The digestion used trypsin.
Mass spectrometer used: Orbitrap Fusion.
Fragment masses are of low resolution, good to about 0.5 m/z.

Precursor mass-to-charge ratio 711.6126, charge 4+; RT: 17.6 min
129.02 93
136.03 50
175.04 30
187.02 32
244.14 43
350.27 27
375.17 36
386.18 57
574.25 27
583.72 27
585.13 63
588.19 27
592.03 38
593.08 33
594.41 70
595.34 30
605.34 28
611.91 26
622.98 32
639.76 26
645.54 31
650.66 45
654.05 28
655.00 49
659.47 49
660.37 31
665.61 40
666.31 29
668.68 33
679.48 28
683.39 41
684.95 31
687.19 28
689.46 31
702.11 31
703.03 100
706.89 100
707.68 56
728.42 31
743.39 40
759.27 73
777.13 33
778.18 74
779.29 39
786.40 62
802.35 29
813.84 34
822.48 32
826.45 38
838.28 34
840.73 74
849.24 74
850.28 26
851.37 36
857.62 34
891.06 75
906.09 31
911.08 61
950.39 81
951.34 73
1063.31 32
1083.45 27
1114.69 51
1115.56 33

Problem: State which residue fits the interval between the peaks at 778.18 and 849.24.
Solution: Between the peaks lies a gap of 71.06, matching alanine (A), for which the residue mass is 71.04.

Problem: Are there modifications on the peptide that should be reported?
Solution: Yes, report carbamidomethylation on C2.

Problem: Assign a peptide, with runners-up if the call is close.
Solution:
  IC[+57.0215]TLKPTEPEHHSIHLTAGENFVGR (confidence 99%)

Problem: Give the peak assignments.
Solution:
* 175.04 = y1
* 375.17 = b3
* 574.25 = y5-H2O
* 585.13 = b10++
* 588.19 = a5 or b15-H2O+++
* 592.03 = y5
* 594.41 = b15+++
* 654.05 = b11++
* 689.46 = b18+++
* 743.39 = y20+++
* 778.18 = y7
* 779.29 = y7 isotope
* 822.48 = b14++
* 838.28 = y15++ or b22+++
* 849.24 = y8
* 850.28 = y8 isotope
* 857.62 = y23+++
* 891.06 = b15++
* 950.39 = y9
* 1063.31 = y10
* 1114.69 = y20++

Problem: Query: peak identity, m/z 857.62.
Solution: That peak, m/z 857.62, is y23+++: the last 23 residues (TLKPTEPEHHSIHLTAGENFVGR), charge 3+.

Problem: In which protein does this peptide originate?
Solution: RE13646p (PNKP, Q8MZ20, Drosophila melanogaster), residues 22 to 46.

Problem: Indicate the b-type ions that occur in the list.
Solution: b3, b10, b11, b14, b15 and b18.

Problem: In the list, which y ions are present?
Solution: y1, y5, y7, y8, y9, y10, y20 and y23.